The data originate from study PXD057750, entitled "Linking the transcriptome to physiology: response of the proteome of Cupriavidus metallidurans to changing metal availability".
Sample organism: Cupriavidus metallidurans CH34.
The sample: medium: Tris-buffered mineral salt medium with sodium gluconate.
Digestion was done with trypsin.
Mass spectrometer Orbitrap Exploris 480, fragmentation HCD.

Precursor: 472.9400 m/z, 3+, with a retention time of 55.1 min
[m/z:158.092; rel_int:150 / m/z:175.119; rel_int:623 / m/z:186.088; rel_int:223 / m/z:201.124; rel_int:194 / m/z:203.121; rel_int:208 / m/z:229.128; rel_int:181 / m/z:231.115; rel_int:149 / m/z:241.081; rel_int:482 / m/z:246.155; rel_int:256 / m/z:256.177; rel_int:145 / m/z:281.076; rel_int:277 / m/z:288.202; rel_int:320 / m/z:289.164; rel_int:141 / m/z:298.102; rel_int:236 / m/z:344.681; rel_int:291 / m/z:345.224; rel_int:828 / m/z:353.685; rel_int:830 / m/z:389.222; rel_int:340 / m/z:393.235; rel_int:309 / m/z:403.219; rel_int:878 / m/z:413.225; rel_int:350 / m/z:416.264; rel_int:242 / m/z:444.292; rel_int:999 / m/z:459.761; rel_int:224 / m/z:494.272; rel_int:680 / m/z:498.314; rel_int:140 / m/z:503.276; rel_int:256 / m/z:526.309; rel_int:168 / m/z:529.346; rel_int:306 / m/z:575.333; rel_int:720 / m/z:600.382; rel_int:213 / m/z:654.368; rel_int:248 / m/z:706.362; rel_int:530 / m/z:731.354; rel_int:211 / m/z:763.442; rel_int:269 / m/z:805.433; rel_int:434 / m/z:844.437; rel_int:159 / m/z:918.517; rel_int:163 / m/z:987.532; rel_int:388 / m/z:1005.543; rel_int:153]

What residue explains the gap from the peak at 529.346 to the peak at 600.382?
A residue mass of 71.037, that of alanine (A), matches the observed gap of 71.036.

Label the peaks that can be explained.
| m/z | ion |
|---|---|
| 175.119 | y1+ |
| 413.225 | b3+ |
| 529.346 | y4+ |
| 763.442 | y6+ |
| 654.368 | b5+ |
| 416.264 | y3+ |
| 600.382 | y5+ |
| 526.309 | b4+ |
| 158.092 | y1-NH3+ |
| 498.314 | a4+ |

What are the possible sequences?
RQQIQYALLQR, probability 99%
Probably mixed in: LDKETSGLMVVAR [z=3] - y2+ 246.155, y3+ 345.224, y4+ 444.292, y5+ 575.333, b7+ 731.354, b8+ 844.437